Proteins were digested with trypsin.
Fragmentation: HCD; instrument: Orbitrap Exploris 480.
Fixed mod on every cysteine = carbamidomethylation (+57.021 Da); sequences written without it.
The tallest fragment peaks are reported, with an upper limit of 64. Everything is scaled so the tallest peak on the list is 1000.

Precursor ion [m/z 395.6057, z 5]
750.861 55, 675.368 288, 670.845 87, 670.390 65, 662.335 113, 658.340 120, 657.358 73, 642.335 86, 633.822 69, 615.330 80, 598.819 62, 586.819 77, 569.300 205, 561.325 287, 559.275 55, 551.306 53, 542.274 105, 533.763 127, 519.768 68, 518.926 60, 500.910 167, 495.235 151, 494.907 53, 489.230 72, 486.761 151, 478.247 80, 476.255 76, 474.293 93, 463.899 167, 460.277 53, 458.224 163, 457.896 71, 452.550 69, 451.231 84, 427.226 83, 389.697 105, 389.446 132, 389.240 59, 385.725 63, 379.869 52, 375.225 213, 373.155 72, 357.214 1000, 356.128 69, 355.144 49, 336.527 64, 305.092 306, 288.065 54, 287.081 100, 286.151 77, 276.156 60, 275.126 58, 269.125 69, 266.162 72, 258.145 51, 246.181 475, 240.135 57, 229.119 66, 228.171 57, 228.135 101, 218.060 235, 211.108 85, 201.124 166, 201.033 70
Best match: CGSLGNIHHKPGGGQVEVK (highly likely, 90%)
Chemical formula: C83H136N28O26S
Monoisotopic mass: 1972.9901 Da
Matched intensity: 41%
Cleavages seen: 6 of 18
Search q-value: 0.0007
Species: Homo sapiens
Measured neutral mass: 1972.992 Da
Peak assignments:
b2: 218.06
y2-H2O: 228.17
int. GSL-H2O: 240.14
y2: 246.18
int. GSL: 258.15
int. PGGG: 269.13
b3-H2O: 287.08
b3: 305.09
y3-H2O: 357.21
y3: 375.23
y9-NH3^2: 427.23
b14^3: 458.22
y4: 474.29
b15^3: 500.91
b15^2: 750.86